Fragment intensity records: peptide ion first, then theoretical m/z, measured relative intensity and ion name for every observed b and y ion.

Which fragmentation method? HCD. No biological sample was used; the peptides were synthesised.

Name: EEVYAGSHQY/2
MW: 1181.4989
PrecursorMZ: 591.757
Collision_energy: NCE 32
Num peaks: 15
182.081 3 y1
259.092 90 b2
310.140 10 y2
358.161 20 b3
413.180 4 y7^2
447.199 34 y3
521.224 1 b4
534.231 11 y4
591.252 64 y5
592.261 11 b5
662.289 100 y6
825.353 89 y7
873.374 1 b8
924.421 30 y8
1053.464 1 y9

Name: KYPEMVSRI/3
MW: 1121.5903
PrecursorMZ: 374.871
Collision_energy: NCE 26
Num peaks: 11
132.102 3 y1
195.113 1 b3^2
237.655 2 y4^2
288.203 2 y2
292.166 4 b2
375.235 100 y3
389.218 3 b3
474.303 35 y4
518.261 17 b4
605.344 6 y5
649.301 8 b5

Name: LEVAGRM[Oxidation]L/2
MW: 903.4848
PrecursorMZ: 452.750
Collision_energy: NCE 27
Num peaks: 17
132.102 1 y1
243.134 100 b2
279.137 1 y2
282.152 3 y5^2
313.685 1 b6^2
331.686 7 y6^2
342.202 10 b3
387.202 1 b7^2
396.208 1 y7^2
413.239 1 b4
435.238 1 y3
492.260 30 y4
563.297 62 y5
626.362 1 b6
662.365 88 y6
773.397 3 b7
791.408 16 y7

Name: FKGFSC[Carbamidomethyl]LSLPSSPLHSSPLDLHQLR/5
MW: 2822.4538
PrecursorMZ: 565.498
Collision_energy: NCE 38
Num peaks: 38
175.119 51 y1
276.171 21 b2
277.164 78 y4^2
288.203 24 y2
333.192 4 b3
333.706 59 y5^2
364.165 5 b6^2
391.219 10 y6^2
416.262 80 y3
434.902 21 y11^3
447.761 5 y7^2
480.261 13 b4
496.288 55 y8^2
504.948 22 y13^3
533.958 17 y14^3
539.804 12 y9^2
553.320 100 y4
562.969 18 y15^3
567.293 16 b5
583.320 25 y10^2
595.320 33 y16^3
651.849 65 y11^2
666.405 98 y5
708.391 8 y12^2
727.323 42 b6
756.918 25 y13^2
781.432 67 y6
800.434 20 y14^2
840.407 15 b7
843.950 26 y15^2
892.476 14 y16^2
894.516 22 y7
927.439 24 b8
991.568 80 y8
1078.600 46 y9
1165.632 69 y10
1302.691 14 y11
1415.775 5 y12

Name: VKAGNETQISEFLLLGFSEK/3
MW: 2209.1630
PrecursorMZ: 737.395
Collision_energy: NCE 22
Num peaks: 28
147.113 9 y1
228.171 4 b2
276.155 6 y2
363.187 15 y3
510.256 18 y4
514.772 5 b10^2
527.303 5 y9^2
567.277 100 y5
579.293 13 b11^2
635.340 6 y11^2
652.828 23 b12^2
680.361 74 y6
700.362 34 b7
709.370 77 b13^2
765.912 30 b14^2
793.445 50 y7
822.454 23 b15^2
828.421 11 b8
850.965 8 b16^2
906.529 18 y8
924.499 6 b17^2
941.505 10 b9
992.007 5 y18^2
1028.537 8 b10
1053.598 16 y9
1182.641 9 y10
1269.672 9 y11
1304.648 7 b12

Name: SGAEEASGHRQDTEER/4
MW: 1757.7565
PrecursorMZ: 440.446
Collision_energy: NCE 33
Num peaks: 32
145.061 50 b2
175.119 22 y1
216.098 9 b3
304.162 37 y2
345.140 3 b4
357.504 7 y8^3
370.836 1 b11^3
376.511 5 y9^3
405.522 12 y10^3
409.178 1 b12^3
429.201 11 y11^3
433.204 5 y3
467.223 17 y7^2
472.215 4 y12^3
474.183 3 b5
491.720 1 b10^2
515.229 3 y13^3
534.252 30 y4
535.752 20 y8^2
538.908 4 y14^3
545.220 1 b6
555.750 6 b11^2
557.915 4 y15^3
564.263 43 y9^2
607.779 88 y10^2
632.252 1 b7
643.298 100 y11^2
649.279 5 y5
707.819 88 y12^2
772.340 37 y13^2
777.337 8 y6
982.434 3 b10

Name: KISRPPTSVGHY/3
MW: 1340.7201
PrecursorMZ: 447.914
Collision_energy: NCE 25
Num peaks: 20
182.081 13 y1
242.186 2 b2
243.163 1 b4^2
319.140 3 y2
376.162 3 y3
390.740 1 b7^2
429.211 4 y8^2
434.256 1 b8^2
475.230 1 y4
483.790 1 b9^2
485.319 1 b4
507.262 1 y9^2
512.301 13 b10^2
550.778 85 y10^2
562.262 2 y5
580.830 21 b11^2
607.320 100 y11^2
663.310 1 y6
857.415 2 y8
1023.595 1 b10

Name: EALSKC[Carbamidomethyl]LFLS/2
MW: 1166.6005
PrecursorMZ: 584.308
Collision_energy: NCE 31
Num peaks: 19
106.050 22 y1
201.087 53 b2
219.134 100 y2
314.171 9 b3
366.202 5 y3
401.203 4 b4
401.710 5 b7^2
475.244 5 b8^2
484.268 3 y8^2
529.298 4 b5
639.317 2 y5
689.329 11 b6
767.412 18 y6
802.413 42 b7
854.444 32 y7
949.481 65 b8
967.528 18 y8
1038.565 1 y9
1062.565 1 b9

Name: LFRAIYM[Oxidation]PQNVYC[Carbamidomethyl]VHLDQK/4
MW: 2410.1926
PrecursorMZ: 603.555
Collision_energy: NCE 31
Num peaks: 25
147.113 16 y1
214.119 6 y5^3
261.160 15 b2
275.171 34 y2
301.195 3 b5^2
382.726 10 b6^2
390.198 15 y3
456.244 11 b7^2
488.298 12 b4
500.914 17 y12^3
503.282 16 y4
531.755 19 y8^2
581.290 5 y9^2
601.382 34 b5
638.311 15 y10^2
640.341 31 y5
739.410 12 y6
750.867 50 y12^2
764.445 100 b6
886.437 4 b14^2
899.440 22 y7
911.481 60 b7
1062.504 39 y8
1161.572 5 y9
1275.615 16 y10

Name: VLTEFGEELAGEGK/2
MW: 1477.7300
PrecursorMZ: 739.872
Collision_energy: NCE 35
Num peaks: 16
147.113 50 y1
204.134 41 y2
213.160 100 b2
314.207 19 b3
333.177 11 y3
390.198 50 y4
443.250 7 b4
461.235 63 y5
574.320 22 y6
590.318 9 b5
703.362 33 y7
832.405 14 y8
889.426 61 y9
1036.495 50 y10
1165.537 16 y11
1266.585 30 y12

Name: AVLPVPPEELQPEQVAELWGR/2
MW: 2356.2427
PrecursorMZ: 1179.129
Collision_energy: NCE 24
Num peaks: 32
171.113 3 b2
175.119 1 y1
232.140 3 y2
284.197 7 b3
381.250 9 b4
418.220 4 y3
480.318 12 b5
531.304 3 y4
577.371 2 b6
660.346 1 y5
731.383 2 y6
803.466 1 b8
830.452 1 y7
890.947 1 y15^2
932.509 1 b9
939.473 100 y16^2
958.510 1 y8
1037.534 35 y18^2
1045.593 2 b10
1094.076 12 y19^2
1173.651 4 b11
1184.606 10 y10
1312.664 3 y11
1399.747 1 b13
1425.749 2 y12
1554.791 1 y13
1626.874 1 b15
1780.886 2 y15
1826.953 1 b17
1877.939 16 y16
1940.037 1 b18
1977.008 1 y17